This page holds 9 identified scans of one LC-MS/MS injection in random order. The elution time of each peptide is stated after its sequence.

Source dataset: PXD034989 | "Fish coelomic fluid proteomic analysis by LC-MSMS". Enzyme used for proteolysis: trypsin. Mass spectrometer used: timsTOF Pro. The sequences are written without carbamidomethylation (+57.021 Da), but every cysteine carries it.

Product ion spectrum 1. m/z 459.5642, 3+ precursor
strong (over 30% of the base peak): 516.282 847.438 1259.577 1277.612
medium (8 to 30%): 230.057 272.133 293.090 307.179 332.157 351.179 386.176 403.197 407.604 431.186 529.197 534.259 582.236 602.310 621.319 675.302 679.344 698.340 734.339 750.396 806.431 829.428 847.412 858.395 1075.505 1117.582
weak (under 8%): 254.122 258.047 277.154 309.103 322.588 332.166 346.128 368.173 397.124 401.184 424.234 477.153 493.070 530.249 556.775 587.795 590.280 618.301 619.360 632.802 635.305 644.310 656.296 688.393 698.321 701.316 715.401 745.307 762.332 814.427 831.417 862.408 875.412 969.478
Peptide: VCNRPAYLNNR (prob. 99%)
Peak identities: [(1277.612, "y10"), (847.438, "y7"), (516.282, "y4"), (750.396, "y6"), (1117.582, "y9"), (679.344, "y5"), (698.340, "b6"), (332.157, "internal PAY"), (403.197, "y3"), (386.176, "y3-NH3"), (272.133, "y2-NH3"), (530.249, "b4"), (277.154, "internal YL")]
RT: 10.2 min

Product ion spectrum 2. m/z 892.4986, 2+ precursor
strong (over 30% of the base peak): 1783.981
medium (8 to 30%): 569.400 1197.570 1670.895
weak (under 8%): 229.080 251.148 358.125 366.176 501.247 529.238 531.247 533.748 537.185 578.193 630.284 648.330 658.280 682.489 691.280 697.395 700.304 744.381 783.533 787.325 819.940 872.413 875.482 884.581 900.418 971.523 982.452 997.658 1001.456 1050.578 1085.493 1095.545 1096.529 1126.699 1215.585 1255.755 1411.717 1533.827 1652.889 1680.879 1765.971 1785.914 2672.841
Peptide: LHDYEEITTLPVLLK (prob. 99%)
Peak identities: [(1783.981, "precursor"), (1670.895, "y14"), (569.400, "y5"), (1197.570, "b10-H2O"), (900.418, "b7"), (884.581, "y8"), (366.176, "b3"), (658.280, "b5"), (787.325, "b6"), (682.489, "y6"), (783.533, "y7"), (1533.827, "y13"), (1411.717, "b12"), (1126.699, "y10"), (251.148, "b2"), (529.238, "b4"), (1001.456, "b8"), (1255.755, "y11"), (501.247, "a4"), (1215.585, "b10"), (1652.889, "y14-H2O"), (630.284, "a5"), (872.413, "a7"), (997.658, "y9"), (537.185, "internal DYEE")]
RT: 75.9 min

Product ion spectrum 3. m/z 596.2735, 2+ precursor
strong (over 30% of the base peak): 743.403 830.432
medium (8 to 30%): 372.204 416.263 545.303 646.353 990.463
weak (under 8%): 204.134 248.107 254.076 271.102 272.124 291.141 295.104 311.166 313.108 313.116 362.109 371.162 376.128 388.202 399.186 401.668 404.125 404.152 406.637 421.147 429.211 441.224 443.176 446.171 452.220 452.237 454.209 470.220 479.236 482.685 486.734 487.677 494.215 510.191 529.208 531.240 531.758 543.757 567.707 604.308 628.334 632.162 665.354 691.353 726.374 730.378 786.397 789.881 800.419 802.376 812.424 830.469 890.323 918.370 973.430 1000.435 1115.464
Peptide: SNCSPTEAAVR (prob. 99%)
Peak identities: [(743.403, "y7"), (830.432, "y8"), (990.463, "y9"), (646.353, "y6"), (545.303, "y5"), (416.263, "y4"), (372.204, "y7^2"), (362.109, "b3"), (726.374, "y7-NH3"), (446.171, "internal CSPT"), (470.220, "internal PTEAA"), (812.424, "y8-H2O"), (973.430, "y9-NH3"), (543.757, "y10-H2O^2"), (628.334, "y6-H2O"), (399.186, "internal PTEA"), (486.734, "y9-H2O^2"), (272.124, "internal EAA"), (918.370, "b9")]
RT: 9.9 min

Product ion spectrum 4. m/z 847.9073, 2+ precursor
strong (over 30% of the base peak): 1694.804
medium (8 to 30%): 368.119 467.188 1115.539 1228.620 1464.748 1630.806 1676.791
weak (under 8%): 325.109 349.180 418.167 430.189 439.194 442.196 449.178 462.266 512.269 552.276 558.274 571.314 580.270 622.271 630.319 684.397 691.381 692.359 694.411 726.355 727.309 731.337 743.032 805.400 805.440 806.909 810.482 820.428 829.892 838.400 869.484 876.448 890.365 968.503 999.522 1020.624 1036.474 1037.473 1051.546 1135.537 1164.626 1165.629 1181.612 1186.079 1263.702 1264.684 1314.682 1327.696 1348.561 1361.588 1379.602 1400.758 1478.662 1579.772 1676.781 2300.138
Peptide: DDHVLM(ox)YLTELSSR (prob. 99%)
Peak identities: [(1694.804, "precursor"), (467.188, "b4"), (1115.539, "y9"), (368.119, "b3"), (1464.748, "y12"), (1228.620, "y10"), (580.270, "b5"), (692.359, "y6"), (558.274, "y9^2"), (1051.546, "y9-CH4SO"), (968.503, "y8"), (727.309, "b6"), (805.440, "y7"), (1579.772, "y13"), (462.266, "y4"), (1327.696, "y11"), (552.276, "a5"), (1165.629, "y10-CH4SO isotope"), (1164.626, "y10-CH4SO"), (890.365, "b7"), (439.194, "a4"), (1400.758, "y12-CH4SO"), (449.178, "b4-H2O"), (349.180, "y3")]
Probably mixed in: TLVDEVCADESVLSR, charge 2, m/z 846.91; its peaks: y7 805.400, y9 1036.474, y10 1135.537, y12 1379.602
RT: 75.8 min

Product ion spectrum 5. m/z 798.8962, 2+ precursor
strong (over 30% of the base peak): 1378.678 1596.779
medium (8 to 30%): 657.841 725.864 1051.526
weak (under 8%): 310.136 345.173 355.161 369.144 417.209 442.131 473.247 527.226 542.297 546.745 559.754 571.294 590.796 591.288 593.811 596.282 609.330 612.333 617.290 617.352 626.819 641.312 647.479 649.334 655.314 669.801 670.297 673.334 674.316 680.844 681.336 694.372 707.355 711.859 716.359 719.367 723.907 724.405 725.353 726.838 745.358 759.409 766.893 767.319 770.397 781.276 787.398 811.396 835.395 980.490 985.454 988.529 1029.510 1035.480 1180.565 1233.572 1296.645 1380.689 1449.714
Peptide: FAPTEAGLHEM(ox)HIK (prob. 99%)
Peak identities: [(1378.678, "y12"), (1596.779, "precursor"), (1051.526, "y9"), (980.490, "y8"), (673.334, "y5"), (655.314, "y5-H2O"), (725.353, "y13^2"), (766.893, "precursor-CH4SO^2"), (674.316, "b7"), (641.312, "y11^2"), (716.359, "y13-H2O^2"), (609.330, "y5-CH4SO"), (1449.714, "y13"), (681.336, "y12-NH3^2"), (590.796, "y10^2"), (527.226, "internal LHEM(ox)"), (417.209, "b4"), (680.844, "y12-H2O^2"), (1180.565, "y10"), (787.398, "b8"), (1035.480, "b10-H2O"), (617.290, "b6")]
RT: 24.9 min

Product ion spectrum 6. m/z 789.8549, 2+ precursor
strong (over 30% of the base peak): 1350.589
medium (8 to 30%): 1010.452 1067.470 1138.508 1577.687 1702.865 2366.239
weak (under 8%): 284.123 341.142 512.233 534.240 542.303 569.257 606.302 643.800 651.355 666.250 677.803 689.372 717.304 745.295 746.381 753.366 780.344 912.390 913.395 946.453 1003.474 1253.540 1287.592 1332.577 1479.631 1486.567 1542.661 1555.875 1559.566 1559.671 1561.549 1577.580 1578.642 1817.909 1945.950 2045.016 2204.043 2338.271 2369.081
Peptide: VEPDAGPCFGM(ox)VQR (prob. 99%)
Peak identities: [(1350.589, "y12"), (1010.452, "y8"), (1067.470, "y9"), (1138.508, "y10"), (1332.577, "y12-H2O"), (606.302, "y5"), (1479.631, "y13"), (753.366, "y6"), (1003.474, "y9-CH4SO"), (1253.540, "y11"), (946.453, "y8-CH4SO"), (913.395, "y7"), (569.257, "b6"), (512.233, "b5"), (534.240, "y9^2"), (284.123, "internal PDA"), (689.372, "y6-CH4SO"), (341.142, "internal PDAG"), (542.303, "y5-CH4SO")]
Probably mixed in: YCVENPNCNPELVKPIHER, charge 3, m/z 790.04; its peaks: y5 651.355, b5 666.250, y14 1702.865, y16 1945.950, y17 2045.016
RT: 38.0 min

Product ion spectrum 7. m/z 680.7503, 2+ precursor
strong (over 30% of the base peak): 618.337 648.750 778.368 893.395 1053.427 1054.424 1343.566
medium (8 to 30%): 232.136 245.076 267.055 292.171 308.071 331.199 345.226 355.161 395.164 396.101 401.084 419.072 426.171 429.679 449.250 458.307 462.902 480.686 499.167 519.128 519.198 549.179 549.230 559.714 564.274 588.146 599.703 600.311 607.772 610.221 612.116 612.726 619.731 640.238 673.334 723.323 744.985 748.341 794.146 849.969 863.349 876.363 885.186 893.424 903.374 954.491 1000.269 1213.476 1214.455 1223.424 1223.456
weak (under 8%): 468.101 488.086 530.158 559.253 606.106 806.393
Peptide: M(ox)CCDCCLLGR (prob. 99%)
Peak identities: [(893.395, "y7"), (778.368, "y6"), (648.750, "precursor-CH4SO^2"), (1053.427, "y8"), (618.337, "y5"), (308.071, "b2"), (458.307, "y4"), (345.226, "y3"), (549.179, "internal DCCL"), (519.128, "b4-CH4SO"), (876.363, "y7-NH3"), (1213.476, "y9"), (232.136, "y2"), (885.186, "b6-H2O"), (468.101, "b3")]
RT: 27.3 min

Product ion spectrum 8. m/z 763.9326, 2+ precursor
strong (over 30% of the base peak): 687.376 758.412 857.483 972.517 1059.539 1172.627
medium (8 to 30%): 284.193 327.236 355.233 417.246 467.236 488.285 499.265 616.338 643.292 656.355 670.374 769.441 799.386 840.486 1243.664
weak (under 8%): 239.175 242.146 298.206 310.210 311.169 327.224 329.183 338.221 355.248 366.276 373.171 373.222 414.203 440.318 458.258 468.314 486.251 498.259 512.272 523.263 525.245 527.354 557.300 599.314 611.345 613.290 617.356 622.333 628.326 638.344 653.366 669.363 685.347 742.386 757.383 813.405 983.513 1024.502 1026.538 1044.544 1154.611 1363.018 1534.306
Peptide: GIIALSDVAAQAGVNK (prob. 99%)
Peak identities: [(1059.539, "y11"), (758.412, "y8"), (687.376, "y7"), (857.483, "y9"), (972.517, "y10"), (1172.627, "y12"), (616.338, "y6"), (284.193, "b3"), (355.233, "b4"), (488.285, "y5"), (327.236, "a4"), (417.246, "y4"), (840.486, "b9"), (1243.664, "y13"), (670.374, "b7"), (769.441, "b8"), (468.314, "b5"), (440.318, "a5"), (599.314, "y6-NH3"), (622.333, "y13^2"), (373.171, "internal SDVA"), (1154.611, "y12-H2O")]
RT: 66.4 min

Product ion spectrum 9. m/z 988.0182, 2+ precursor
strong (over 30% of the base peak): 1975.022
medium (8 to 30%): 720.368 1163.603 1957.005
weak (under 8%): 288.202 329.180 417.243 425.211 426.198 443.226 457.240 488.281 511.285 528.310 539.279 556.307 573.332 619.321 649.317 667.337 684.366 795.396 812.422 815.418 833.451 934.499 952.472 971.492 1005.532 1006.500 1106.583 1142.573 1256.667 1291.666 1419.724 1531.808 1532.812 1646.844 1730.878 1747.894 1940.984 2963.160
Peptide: QVTNLQQGTATLTMAEIR (prob. 99%)
Peak identities: [(1975.022, "precursor"), (1163.603, "y11"), (720.368, "y6"), (539.279, "b5-NH3"), (556.307, "b5"), (1291.666, "y12"), (934.499, "y8"), (684.366, "b6"), (1747.894, "y16"), (812.422, "b7"), (667.337, "b6-NH3"), (1005.532, "y9"), (795.396, "b7-NH3"), (1419.724, "y13"), (833.451, "y7"), (619.321, "y5"), (488.281, "y4"), (1532.812, "y14"), (1106.583, "y10"), (1646.844, "y15"), (417.243, "y3"), (288.202, "y2"), (1730.878, "y16-NH3"), (528.310, "a5"), (1142.573, "b11"), (457.240, "internal TNLQ"), (329.180, "b3"), (815.418, "y15-NH3^2"), (426.198, "b4-NH3"), (443.226, "b4"), (425.211, "b4-H2O")]
RT: 64.9 min